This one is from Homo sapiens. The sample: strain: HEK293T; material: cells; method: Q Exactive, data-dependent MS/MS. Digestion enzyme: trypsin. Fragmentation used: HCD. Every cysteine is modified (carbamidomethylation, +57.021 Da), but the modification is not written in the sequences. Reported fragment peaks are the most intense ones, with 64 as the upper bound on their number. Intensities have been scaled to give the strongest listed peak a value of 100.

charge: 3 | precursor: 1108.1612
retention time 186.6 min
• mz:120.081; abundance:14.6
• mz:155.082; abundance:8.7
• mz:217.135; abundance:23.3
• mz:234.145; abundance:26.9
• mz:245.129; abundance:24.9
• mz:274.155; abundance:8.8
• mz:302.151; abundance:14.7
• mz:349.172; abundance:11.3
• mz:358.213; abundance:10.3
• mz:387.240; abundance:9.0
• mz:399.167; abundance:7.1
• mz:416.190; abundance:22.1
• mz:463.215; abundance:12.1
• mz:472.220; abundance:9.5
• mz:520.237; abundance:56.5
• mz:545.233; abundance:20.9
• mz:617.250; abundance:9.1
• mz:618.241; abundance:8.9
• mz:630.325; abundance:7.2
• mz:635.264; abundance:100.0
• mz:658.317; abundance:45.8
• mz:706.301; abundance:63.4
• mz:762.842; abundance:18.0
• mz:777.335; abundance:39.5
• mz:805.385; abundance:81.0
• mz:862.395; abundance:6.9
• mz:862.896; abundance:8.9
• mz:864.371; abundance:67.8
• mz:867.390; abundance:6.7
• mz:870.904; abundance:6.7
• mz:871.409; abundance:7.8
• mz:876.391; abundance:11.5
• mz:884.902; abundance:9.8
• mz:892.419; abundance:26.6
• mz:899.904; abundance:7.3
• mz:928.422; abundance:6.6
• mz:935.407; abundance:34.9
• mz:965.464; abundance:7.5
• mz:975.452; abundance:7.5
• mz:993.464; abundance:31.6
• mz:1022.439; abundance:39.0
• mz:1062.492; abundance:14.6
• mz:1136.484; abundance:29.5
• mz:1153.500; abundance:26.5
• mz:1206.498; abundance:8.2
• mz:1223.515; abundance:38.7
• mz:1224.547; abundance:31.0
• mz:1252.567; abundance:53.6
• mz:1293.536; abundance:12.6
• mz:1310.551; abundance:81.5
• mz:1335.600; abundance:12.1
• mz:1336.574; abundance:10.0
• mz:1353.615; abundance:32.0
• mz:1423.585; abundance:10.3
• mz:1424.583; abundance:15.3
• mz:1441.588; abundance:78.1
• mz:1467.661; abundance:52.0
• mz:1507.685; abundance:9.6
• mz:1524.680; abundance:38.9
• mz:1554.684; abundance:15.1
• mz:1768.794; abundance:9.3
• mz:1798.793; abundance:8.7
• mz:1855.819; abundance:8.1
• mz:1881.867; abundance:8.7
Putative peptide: RGSDELFSTCVTNGPFIMSSNSASAAN(deam)GNDSK [confident]
Modified residues: deamidation on N27
Chemical formula: C135H212N40O54S2
Calculated mass: 3321.4514 Da
Bonds covered: 26 of 31
From protein: Polypyrimidine tract-binding protein 1 (PTBP1, P26599)
Protein's organism: Homo sapiens
Neutral mass: 3321.462 Da
Residues the ladder does not order: R1-D4, P15-F16, S31-K32
Peak annotations:
m/z 635.264: y6+
m/z 1310.551: y14+
m/z 805.385: b7+
m/z 1441.588: y15+
m/z 864.371: y9+
m/z 706.301: y7+
m/z 520.237: y5+
m/z 1252.567: b11+
m/z 1467.661: b13+
m/z 658.317: b6+
m/z 777.335: y8+
m/z 1022.439: y11+
m/z 1524.680: b14+
m/z 1223.515: y13+
m/z 935.407: y10+
m/z 1353.615: b12+
m/z 993.464: b9+
m/z 1136.484: y12+
m/z 234.145: y2+
m/z 892.419: b8+
m/z 1153.500: b10+
m/z 245.129: int. PF
m/z 217.135: int. PF-CO
m/z 416.190: b4+
m/z 545.233: b5+
m/z 762.842: b14++
m/z 1424.583: y15-H2O+ isotope
m/z 1554.684: y16+
m/z 302.151: int. GPF
m/z 120.081: F immonium
m/z 1335.600: b12-H2O+
m/z 463.215: y4+
m/z 876.391: b16-NH3++
m/z 349.172: y3+
m/z 1423.585: y15-H2O+
m/z 358.213: int. PFI
m/z 884.902: b16++
m/z 1768.794: b16+
m/z 617.250: y6-H2O+
m/z 618.241: y6-NH3+
m/z 1798.793: y18+
m/z 155.082: int. GP
m/z 1206.498: y13-NH3+
m/z 1855.819: y19+
m/z 975.452: b9-H2O+
m/z 965.464: a9+
m/z 899.904: y18++
m/z 630.325: a6+
m/z 399.167: b4-NH3+